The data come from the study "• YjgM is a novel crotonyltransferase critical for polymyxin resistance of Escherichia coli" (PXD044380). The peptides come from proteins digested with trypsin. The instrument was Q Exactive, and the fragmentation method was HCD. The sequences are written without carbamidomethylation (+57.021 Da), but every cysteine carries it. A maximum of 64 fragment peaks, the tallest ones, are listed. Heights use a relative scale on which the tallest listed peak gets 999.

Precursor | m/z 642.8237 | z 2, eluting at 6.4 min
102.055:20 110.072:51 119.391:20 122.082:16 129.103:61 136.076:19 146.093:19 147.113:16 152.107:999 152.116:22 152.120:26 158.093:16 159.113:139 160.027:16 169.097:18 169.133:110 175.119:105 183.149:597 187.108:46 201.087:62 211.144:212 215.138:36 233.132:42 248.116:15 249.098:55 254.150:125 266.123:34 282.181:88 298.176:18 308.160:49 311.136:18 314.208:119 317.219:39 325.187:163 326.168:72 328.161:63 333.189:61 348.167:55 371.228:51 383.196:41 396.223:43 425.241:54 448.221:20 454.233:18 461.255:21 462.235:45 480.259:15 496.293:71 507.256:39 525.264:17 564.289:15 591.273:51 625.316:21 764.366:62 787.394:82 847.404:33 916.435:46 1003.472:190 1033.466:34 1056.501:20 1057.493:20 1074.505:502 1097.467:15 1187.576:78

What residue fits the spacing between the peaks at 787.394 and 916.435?
Subtraction gives 129.041, which matches the residue mass of glutamate (E) (129.043).

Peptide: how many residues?
11 amino acid residues.

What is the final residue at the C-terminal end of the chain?
It is arginine (R).

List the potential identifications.
PIASEK(cr)EEGTR
Confidence in the match: 0.90

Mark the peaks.
102.055 -> Imm-E, 158.093 -> y1-NH3, 175.119 -> y1, 183.149 -> a2, 211.144 -> b2, 282.181 -> b3, 333.189 -> y3, 462.235 -> y4, 591.273 -> y5, 787.394 -> y6, 916.435 -> y7, 1003.472 -> y8, 1056.501 -> y9-H2O, 1074.505 -> y9

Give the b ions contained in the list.
b2 and b3.

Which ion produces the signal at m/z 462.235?
The ion at m/z 462.235 is y4, corresponding to the last 4 residues (EGTR), charge 1+.